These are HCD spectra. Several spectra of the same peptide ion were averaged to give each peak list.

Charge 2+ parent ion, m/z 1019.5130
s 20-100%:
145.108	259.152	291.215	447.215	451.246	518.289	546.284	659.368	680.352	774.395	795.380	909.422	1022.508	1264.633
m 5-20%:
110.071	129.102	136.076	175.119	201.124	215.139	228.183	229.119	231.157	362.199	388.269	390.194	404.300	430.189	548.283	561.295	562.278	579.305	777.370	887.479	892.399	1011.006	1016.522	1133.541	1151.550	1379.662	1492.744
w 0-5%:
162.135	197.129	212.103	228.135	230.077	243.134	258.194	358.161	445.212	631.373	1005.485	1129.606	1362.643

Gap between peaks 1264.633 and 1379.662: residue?
A gap of 115.029 fits aspartate (D), residue mass 115.027.

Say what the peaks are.
y1 (291.215), y2 (451.246), y3 (579.305), y4 (680.352), y5 (795.380), y6 (909.422), y7 (1022.508), y8 (1151.550), y9 (1264.633), y10 (1379.662), y11 (1492.744), b1 (259.152), b2 (390.194), b3 (447.215), b4 (546.284), b5 (659.368), b6 (774.395), b7 (887.479), b8 (1016.522), b9 (1129.606), y3-H2O (561.295), y3-NH3 (562.278), y5-H2O (777.370), y6-NH3 (892.399), y7-NH3 (1005.485), y8-H2O (1133.541), y10-NH3 (1362.643), b3-NH3 (430.189), a1 (231.157), a2 (362.199), a4 (518.289), a5 (631.373), prec-NH3 2+ (1011.006), internal LD-CO (201.124), internal LE-CO (215.139), internal LN (228.135), internal LD (229.119), internal ND (230.077), internal LE (243.134), internal DLE (358.161), cleaved tag (145.108)

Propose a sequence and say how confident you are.
1. (+144.10)-NMGVLDLELNDTQC(+57.02)K(+144.10)	99%

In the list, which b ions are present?
b1, b2, b3, b4, b5, b6, b7, b8 and b9.

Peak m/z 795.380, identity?
That peak, m/z 795.380, is y5: the last 5 residues (DTQCK), charge 1+.

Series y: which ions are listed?
y1, y2, y3, y4, y5, y6, y7, y8, y9, y10 and y11.